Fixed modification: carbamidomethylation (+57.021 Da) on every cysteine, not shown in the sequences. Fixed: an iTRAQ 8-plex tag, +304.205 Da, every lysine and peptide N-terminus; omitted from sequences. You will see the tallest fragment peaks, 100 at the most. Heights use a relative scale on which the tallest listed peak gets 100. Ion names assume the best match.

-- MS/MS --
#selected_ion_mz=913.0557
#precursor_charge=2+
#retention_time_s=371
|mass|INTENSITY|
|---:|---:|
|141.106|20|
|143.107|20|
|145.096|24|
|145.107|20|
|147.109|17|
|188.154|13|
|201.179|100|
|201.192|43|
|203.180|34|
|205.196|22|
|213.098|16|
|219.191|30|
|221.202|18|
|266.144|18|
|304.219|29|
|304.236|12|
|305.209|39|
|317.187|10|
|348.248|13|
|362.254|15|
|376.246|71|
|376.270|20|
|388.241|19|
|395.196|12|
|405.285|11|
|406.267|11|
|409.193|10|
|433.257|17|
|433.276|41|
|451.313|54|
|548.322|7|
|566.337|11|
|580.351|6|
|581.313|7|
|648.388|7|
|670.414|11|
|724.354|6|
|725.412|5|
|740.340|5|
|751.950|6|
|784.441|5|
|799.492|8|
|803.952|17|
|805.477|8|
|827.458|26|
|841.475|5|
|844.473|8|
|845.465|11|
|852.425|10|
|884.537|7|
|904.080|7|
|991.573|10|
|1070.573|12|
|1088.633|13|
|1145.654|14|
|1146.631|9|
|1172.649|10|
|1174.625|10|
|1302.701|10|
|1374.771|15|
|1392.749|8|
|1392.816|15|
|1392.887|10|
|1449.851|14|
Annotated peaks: intact tag = 305.21 | a(1) = 348.25 | b(1) = 376.25 | y(1) = 451.31 | y(2)-H2O = 548.32 | y(2) = 566.34 | y(6)^2 = 648.39 | b(6) = 827.46 | internal PAEKD = 845.47 | b(8) = 1374.77 | y(7) = 1392.82 | y(8) = 1449.85
Peptide call: AGPPAEKDK
Chance of being right: 99%
Other possibilities: none
PTMs: only the fixed ones | Formula: C60[13C]21H137N20[15N]3O23 | Theoretical neutral mass: 1824.0873 Da | Bond coverage: 6 of 8 | Measured neutral mass: 1824.097 Da | Order taken from the database: P4-E6

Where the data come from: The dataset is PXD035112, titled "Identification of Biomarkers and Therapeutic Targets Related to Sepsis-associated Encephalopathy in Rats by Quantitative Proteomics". The sample comes from Rattus norvegicus. The sample: strain: Sprague-Dawley; material: whole brain tissue; time: 24 h after surgery; mixed groups: cecal ligation and puncture sepsis and sham surgery. Proteins were proteolysed with trypsin. Instrument used: TripleTOF 5600.